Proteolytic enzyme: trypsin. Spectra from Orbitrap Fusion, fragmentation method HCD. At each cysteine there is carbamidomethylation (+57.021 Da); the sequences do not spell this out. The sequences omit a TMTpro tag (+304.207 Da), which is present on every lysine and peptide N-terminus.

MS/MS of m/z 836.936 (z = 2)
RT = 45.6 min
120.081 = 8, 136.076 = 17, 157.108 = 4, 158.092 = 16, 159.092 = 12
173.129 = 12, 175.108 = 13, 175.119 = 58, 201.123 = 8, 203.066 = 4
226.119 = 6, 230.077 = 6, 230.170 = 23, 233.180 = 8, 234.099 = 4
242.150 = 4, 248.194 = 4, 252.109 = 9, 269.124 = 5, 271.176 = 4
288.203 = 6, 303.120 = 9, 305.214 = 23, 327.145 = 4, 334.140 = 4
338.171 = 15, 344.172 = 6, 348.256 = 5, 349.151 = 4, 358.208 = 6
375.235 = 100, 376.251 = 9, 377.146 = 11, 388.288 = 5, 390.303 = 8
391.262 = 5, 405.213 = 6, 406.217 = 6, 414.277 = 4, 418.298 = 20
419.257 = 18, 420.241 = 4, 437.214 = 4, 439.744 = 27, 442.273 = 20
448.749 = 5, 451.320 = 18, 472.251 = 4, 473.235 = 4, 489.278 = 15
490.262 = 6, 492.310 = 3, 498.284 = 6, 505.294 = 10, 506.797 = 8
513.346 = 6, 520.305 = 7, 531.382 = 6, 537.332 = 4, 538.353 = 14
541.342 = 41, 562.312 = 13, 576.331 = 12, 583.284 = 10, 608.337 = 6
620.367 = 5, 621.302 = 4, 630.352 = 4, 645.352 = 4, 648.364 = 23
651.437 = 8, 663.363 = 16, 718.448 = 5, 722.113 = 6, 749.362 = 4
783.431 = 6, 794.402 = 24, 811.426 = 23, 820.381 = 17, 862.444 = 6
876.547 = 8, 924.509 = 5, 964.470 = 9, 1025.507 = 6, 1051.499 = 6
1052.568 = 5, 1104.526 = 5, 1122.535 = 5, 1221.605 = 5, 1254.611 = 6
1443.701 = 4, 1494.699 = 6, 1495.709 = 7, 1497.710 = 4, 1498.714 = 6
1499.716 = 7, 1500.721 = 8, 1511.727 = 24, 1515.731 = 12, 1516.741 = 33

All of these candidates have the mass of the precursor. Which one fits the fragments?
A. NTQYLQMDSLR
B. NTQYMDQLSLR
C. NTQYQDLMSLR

Option A, NTQYLQMDSLR. Matched b and y ion counts: 15 for A, 10 for B and 10 for C.

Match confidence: 0.99
Peak assignments: 136.076: Y immonium; 157.108: y1-H2O; 158.092: y1-NH3; 175.119: y1; 271.176: y2-NH3; 288.203: y2; 305.214: cleaved tag; 358.208: y3-NH3; 375.235: y3; 391.262: a1; 405.213: internal QYL; 419.257: b1; 472.251: y4-H2O; 473.235: y4-NH3; 490.262: y4; 492.310: a2; 520.305: b2; 620.367: a3; 621.302: y5; 630.352: b3-H2O; 648.364: b3; 749.362: y6; 783.431: a4; 794.402: b4-NH3; 811.426: b4; 862.444: y7; 924.509: b5; 1025.507: y8; 1052.568: b6; 1254.611: y10